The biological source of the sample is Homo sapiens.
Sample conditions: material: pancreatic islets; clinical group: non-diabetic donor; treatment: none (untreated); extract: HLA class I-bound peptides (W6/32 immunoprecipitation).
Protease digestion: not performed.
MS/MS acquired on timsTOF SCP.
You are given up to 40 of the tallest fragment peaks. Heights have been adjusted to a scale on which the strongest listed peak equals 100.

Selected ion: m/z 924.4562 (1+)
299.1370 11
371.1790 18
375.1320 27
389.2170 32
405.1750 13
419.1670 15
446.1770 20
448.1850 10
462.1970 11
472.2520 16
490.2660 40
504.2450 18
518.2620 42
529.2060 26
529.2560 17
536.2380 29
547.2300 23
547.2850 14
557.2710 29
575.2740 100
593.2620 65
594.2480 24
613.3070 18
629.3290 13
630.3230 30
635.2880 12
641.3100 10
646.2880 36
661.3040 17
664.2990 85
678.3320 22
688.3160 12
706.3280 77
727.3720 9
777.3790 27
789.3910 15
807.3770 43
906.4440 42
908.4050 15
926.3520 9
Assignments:
y5 536.2380
y6 593.2620
y7 664.2990
y8 777.3790
b4 389.2170
b5 518.2620
b6 575.2740
b7 706.3280
b8 807.3770
y7-H2O 646.2880
b6-H2O 557.2710
b7-H2O 688.3160
a5 490.2660
a6 547.2850
a7 678.3320
prec-H2O 906.4440
int. GEGM 375.1320
int. EGMT 419.1670
Best hit: FLAGEGMTV - firm
Matched intensity: 68% | Bonds covered: 8 of 8 | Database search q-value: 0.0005 | Protein: Modulator of apoptosis 1 (MOAP1, Q96BY2) | Protein positions: 109-117 | Measured neutral mass: 923.449 Da | Order taken from the database: none